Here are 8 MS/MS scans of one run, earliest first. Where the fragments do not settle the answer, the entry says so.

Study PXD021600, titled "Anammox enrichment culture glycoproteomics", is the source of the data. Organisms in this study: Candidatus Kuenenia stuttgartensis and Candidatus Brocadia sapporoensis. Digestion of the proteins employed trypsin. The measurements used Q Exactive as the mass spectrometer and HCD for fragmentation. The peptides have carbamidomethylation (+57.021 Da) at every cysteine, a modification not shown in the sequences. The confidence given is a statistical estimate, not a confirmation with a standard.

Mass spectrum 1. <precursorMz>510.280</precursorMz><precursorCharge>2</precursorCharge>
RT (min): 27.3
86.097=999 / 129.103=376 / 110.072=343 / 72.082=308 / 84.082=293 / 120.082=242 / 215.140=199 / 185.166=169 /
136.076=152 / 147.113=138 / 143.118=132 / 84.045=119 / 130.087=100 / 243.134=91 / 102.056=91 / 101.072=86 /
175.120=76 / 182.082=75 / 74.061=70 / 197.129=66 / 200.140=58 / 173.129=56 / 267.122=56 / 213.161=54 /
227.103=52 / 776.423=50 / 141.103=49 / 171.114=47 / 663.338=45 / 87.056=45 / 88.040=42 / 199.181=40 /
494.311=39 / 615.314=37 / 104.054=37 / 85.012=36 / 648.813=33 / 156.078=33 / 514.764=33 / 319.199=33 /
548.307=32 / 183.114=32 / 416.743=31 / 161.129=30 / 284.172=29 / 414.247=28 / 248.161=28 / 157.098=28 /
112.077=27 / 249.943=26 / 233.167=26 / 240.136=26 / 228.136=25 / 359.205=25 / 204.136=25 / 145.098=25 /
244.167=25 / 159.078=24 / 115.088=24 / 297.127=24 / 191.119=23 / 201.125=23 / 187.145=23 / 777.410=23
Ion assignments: 74.061 [immonium T], 84.045 [immonium E-H2O], 84.082 [immonium K-NH3], 86.097 [immonium L/I], 88.040 [immonium D], 101.072 [immonium Q], 102.056 [immonium E], 129.103 [y1-H2O], 130.087 [y1-NH3], 147.113 [y1], 215.140 [a2], 243.134 [b2], 248.161 [y2], 319.199 [y3], 548.307 [y5], 663.338 [y6], 776.423 [y7]
Peptide: LEIDTQATK via the M+1 peak 0.85

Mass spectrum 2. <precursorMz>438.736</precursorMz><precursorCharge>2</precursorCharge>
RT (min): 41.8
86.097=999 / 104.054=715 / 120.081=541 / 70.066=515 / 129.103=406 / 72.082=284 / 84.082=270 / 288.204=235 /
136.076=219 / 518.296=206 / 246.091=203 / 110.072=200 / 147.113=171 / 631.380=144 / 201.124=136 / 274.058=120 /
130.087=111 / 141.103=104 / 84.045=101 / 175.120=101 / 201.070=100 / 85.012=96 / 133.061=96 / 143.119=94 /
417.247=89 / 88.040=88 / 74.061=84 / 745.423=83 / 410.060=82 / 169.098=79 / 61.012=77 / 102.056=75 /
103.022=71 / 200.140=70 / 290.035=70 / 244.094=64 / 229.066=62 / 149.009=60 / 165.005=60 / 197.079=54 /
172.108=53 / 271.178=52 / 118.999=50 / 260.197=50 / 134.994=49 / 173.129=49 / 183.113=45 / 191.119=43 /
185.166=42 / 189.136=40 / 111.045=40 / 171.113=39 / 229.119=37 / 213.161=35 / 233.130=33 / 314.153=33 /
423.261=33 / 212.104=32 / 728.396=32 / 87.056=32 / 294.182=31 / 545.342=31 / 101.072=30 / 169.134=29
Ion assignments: none
Peptide: no confident match

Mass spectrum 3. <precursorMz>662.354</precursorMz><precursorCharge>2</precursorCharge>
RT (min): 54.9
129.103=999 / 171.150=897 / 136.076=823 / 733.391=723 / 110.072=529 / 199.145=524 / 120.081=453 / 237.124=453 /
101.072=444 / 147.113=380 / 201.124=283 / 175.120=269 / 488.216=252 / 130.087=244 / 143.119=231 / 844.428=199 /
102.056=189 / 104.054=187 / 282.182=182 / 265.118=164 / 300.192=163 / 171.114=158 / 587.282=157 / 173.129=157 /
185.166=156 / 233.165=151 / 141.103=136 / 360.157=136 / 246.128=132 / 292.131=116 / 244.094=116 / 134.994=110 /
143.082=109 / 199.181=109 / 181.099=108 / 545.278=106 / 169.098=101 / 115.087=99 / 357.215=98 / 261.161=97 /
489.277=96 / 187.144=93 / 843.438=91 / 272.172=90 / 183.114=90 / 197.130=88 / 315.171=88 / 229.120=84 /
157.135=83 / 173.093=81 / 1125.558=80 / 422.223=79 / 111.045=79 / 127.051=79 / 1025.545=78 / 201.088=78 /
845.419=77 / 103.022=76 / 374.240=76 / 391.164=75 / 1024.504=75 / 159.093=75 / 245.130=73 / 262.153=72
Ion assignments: 101.072 [immonium Q], 120.081 [immonium F], 129.103 [y1-H2O], 130.087 [y1-NH3], 136.076 [immonium Y], 147.113 [y1], 171.150 [a2], 199.145 [b2], 282.182 [b3-H2O], 300.192 [b3], 357.215 [y3-NH3], 360.157 [int. PFD], 374.240 [y3], 391.164 [int. FDQ], 422.223 [y7-H2O²⁺], 488.216 [int. QPFD], 587.282 [int. PFDQV], 733.391 [y6], 843.438 [y7-H2O], 844.428 [y7-NH3], 1024.504 [y8], 1125.558 [y9]
Peptide: VVTYQPFDQVK 0.99

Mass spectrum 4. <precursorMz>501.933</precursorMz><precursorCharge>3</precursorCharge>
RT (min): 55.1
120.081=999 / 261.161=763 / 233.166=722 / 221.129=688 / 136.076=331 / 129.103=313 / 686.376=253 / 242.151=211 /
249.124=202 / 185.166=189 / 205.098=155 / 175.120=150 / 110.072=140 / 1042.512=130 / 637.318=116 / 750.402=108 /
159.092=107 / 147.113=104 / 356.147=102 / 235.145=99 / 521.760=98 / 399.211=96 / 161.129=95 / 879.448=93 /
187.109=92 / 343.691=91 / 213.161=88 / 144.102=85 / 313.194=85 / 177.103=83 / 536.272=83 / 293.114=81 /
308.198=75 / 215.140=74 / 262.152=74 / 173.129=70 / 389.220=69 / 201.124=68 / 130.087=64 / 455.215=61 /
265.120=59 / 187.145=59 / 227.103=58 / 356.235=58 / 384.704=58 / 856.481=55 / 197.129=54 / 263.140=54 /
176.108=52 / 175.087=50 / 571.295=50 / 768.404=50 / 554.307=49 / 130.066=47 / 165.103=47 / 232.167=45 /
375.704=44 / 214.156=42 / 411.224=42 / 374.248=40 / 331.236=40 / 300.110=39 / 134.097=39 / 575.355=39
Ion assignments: 110.072 [immonium H], 120.081 [immonium F], 136.076 [immonium Y], 175.120 [y1], 221.129 [a2], 249.124 [b2], 262.152 [y2], 375.704 [y6²⁺], 399.211 [y3], 521.760 [y8²⁺], 536.272 [y4], 571.295 [y9²⁺], 637.318 [y5], 750.402 [y6], 879.448 [y7], 1042.512 [y8]
Peptide: TFIVYELTHHSR via the M+1 peak 0.99

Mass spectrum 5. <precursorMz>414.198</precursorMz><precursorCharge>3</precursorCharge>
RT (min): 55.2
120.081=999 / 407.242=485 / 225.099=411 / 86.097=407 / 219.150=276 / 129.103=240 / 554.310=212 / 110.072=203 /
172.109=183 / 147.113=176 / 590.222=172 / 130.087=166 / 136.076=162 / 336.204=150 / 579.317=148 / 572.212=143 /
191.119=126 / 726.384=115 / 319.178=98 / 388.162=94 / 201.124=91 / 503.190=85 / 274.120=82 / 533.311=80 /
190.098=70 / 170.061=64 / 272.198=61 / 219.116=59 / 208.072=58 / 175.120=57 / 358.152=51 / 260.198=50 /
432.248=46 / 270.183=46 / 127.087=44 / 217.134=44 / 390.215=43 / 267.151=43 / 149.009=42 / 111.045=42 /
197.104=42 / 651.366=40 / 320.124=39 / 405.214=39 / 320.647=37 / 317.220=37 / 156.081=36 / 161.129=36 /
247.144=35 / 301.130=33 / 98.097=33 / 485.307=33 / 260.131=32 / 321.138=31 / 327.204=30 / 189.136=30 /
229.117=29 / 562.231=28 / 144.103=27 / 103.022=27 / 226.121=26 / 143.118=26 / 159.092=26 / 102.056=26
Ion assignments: 110.072 [immonium H], 120.081 [immonium F], 136.076 [immonium Y], 172.109 [y1-NH3], 189.136 [y1], 191.119 [int. FA-CO], 197.104 [a2], 219.116 [int. FA], 225.099 [b2], 301.130 [int. HY], 319.178 [y2-NH3], 336.204 [y2], 388.162 [b3], 390.215 [y3-NH3], 407.242 [y3], 503.190 [b4], 554.310 [y4], 562.231 [a5], 572.212 [b5-H2O], 590.222 [b5], 651.366 [y5]
Peptide: SHYDSPFAFR[Methyl] 0.90

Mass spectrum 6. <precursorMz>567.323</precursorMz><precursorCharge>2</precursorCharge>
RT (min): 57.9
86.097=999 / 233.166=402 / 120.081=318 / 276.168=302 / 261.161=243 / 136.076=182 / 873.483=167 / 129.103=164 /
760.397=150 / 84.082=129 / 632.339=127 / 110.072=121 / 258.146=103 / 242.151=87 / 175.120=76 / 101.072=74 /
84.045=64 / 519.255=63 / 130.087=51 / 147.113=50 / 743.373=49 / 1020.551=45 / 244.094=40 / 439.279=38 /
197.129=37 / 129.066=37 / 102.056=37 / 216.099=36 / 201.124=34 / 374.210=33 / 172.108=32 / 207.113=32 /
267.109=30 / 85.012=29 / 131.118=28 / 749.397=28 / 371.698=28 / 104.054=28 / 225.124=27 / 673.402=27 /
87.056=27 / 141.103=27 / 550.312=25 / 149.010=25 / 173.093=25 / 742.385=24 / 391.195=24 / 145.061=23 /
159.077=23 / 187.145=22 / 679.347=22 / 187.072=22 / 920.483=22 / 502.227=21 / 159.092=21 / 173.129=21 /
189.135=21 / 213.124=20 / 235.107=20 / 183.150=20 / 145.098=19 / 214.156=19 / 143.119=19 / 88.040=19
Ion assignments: 84.045 [immonium Q-NH3], 86.097 [immonium L/I], 88.040 [immonium D], 101.072 [immonium Q], 120.081 [immonium F], 172.108 [y1-NH3], 189.135 [y1], 214.156 [int. IQ-CO], 216.099 [int. QD-CO], 233.166 [a2], 242.151 [int. IQ], 244.094 [int. QD], 261.161 [b2], 276.168 [y2], 371.698 [y6-H2O²⁺], 391.195 [y3], 502.227 [y4-NH3], 519.255 [y4], 632.339 [y5], 742.385 [y6-H2O], 743.373 [y6-NH3], 760.397 [y6], 873.483 [y7], 1020.551 [y8]
Peptide: IFIQLQDSR[Methyl] 0.90

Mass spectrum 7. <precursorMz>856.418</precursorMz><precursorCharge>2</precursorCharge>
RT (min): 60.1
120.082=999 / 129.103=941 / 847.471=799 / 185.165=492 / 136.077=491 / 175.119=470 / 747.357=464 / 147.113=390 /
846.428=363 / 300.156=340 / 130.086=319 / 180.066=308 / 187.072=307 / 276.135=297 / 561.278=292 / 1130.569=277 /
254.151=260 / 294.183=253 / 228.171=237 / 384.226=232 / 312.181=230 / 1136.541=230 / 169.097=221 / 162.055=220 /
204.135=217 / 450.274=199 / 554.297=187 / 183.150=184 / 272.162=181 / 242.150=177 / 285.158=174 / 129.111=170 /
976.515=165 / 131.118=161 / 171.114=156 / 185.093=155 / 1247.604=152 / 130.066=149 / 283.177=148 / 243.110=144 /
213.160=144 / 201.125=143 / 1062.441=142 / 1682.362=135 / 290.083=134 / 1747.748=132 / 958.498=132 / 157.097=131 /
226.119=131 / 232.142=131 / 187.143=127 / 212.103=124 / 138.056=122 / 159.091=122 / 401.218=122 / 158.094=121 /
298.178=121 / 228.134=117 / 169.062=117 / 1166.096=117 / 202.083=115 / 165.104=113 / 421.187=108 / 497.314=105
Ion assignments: 120.082 [immonium F], 129.103 [y1-H2O], 130.086 [y1-NH3], 147.113 [y1], 169.062 [b2-H2O], 187.072 [b2], 272.162 [a3], 283.177 [int. PGK], 294.183 [y2], 300.156 [b3], 450.274 [y4], 554.297 [int. PGKDGV], 847.471 [y8], 958.498 [y9-H2O], 976.515 [y9], 1136.541 [y10]
Peptide: EGIFQCEPGKDGVFK via the M+1 peak 0.99

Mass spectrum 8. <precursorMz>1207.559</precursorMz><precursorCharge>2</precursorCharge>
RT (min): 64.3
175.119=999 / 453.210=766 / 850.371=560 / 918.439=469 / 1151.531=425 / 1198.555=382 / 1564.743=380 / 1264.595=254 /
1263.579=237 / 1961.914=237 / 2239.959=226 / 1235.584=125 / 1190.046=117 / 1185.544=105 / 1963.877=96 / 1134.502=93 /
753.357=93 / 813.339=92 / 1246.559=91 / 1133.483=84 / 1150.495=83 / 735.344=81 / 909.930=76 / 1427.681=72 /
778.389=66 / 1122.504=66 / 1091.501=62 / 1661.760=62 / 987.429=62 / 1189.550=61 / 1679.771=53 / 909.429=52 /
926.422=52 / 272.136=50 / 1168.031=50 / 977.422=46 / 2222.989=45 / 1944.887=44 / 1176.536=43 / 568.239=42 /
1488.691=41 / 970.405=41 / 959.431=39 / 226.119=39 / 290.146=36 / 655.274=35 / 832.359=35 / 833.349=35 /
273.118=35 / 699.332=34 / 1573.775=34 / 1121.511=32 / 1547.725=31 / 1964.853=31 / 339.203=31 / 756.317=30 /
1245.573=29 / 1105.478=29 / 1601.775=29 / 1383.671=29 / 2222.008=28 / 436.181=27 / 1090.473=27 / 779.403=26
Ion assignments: 175.119 [y1], 226.119 [int. PQ], 272.136 [y2-H2O], 273.118 [y2-NH3], 290.146 [y2], 339.203 [int. LPQ], 436.181 [y3-NH3], 453.210 [y3], 568.239 [y4], 655.274 [y5], 735.344 [b7], 756.317 [y6], 813.339 [y7], 832.359 [b8-H2O], 833.349 [b8-NH3], 850.371 [b8], 909.429 [y15-H2O²⁺], 909.930 [y15-NH3²⁺], 918.439 [y15²⁺], 926.422 [y8], 959.431 [a9], 970.405 [b9-NH3], 987.429 [b9], 1121.511 [y19²⁺], 1122.504 [a10], 1134.502 [y10-NH3], 1150.495 [b10], 1151.531 [y10], 1198.555 [p-H2O²⁺], 1235.584 [a11], 1245.573 [b11-H2O], 1246.559 [b11-NH3], 1263.579 [b11], 1427.681 [y12], 1488.691 [b13], 1547.725 [y13-NH3], 1564.743 [y13], 1573.775 [a14], 1601.775 [b14], 1661.760 [y14-H2O], 1679.771 [y14], 1944.887 [b18-NH3], 1961.914 [b18]
Peptide: ATGSFDRDHYLPQLGTSDYDR 0.99